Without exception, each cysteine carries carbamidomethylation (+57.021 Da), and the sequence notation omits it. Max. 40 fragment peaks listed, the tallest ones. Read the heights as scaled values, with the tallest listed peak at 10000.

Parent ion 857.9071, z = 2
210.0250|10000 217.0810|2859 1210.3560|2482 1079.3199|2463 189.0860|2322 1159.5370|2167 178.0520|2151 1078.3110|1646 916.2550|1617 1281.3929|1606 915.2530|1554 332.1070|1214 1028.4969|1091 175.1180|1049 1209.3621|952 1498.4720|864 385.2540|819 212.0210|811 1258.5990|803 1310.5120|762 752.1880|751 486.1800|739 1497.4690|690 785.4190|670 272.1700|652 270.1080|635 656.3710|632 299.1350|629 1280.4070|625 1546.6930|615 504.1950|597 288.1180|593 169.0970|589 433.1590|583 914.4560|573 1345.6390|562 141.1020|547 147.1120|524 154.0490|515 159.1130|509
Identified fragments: 175.1180 is y1 | 272.1700 is y2 | 385.2540 is y3 | 656.3710 is y6 | 785.4190 is y7 | 914.4560 is y8 | 1028.4969 is y9 | 1159.5370 is y10 | 1258.5990 is y11 | 1345.6390 is y12 | 169.0970 is b2 | 141.1020 is a2 | 299.1350 is int(PSN)
Rank 1: APSNSVMNEEGVDLPR
Assignment confidence: confident
Modifications: none | Chemical formula: C70H115N21O27S | Calculated monoisotopic mass: 1713.7992 Da | Explained intensity: 21% | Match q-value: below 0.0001 | Neutral mass: 1713.800 Da | Order not shown by the fragments: A1-P2, S3-N4, G11-D13

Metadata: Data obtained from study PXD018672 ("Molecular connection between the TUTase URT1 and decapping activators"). Sample organism: Arabidopsis thaliana. The digest was prepared with trypsin.